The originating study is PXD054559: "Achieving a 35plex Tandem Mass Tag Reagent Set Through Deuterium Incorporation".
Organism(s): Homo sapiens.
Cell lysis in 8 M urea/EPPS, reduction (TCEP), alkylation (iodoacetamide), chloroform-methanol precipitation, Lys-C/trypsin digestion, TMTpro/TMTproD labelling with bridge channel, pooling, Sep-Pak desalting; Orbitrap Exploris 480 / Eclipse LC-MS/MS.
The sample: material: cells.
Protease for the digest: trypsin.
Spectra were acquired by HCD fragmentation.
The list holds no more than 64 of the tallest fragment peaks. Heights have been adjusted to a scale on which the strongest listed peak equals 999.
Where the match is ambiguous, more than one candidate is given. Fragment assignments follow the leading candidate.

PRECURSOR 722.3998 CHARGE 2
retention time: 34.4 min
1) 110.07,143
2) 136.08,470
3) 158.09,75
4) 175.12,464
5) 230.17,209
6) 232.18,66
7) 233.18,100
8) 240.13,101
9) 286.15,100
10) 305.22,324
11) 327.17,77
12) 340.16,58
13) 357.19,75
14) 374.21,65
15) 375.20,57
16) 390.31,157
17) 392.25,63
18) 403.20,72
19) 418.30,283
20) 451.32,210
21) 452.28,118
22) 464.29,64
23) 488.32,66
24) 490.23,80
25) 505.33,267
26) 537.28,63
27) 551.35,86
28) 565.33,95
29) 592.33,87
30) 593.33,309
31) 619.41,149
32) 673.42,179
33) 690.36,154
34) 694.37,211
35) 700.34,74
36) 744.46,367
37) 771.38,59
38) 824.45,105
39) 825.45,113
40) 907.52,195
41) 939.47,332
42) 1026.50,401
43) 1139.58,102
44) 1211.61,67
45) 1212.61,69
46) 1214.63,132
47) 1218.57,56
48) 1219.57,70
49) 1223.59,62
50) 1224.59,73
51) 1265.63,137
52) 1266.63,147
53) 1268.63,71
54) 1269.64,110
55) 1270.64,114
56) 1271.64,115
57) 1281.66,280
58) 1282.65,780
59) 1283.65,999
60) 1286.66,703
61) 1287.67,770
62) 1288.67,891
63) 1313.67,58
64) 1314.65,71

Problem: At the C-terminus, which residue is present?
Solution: That is arginine (R).

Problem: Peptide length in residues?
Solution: Residues: 10.

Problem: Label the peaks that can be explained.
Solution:
y1 +R: 175.12
y3 +AQ: 374.21
y4 +Y: 537.28
y5 +Y: 700.34
y6 +A: 771.38
y8 +PA: 939.47
y9 +S: 1026.50
b1 +(+304.21)-L: 418.30
b2 +S: 505.33
b4 +PA: 673.42
b5 +A: 744.46
b6 +Y: 907.52
y1-NH3: 158.09
y2-NH3: 286.15
y3-NH3: 357.19
a1: 390.31
internal-PAA: 240.13
internal-SPAA: 327.17
internal-PAAY: 403.20
immonium Y: 136.08
cleaved tag: 305.22

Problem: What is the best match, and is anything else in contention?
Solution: (+304.21)-LSPAAYYAQR
Reliability: 99%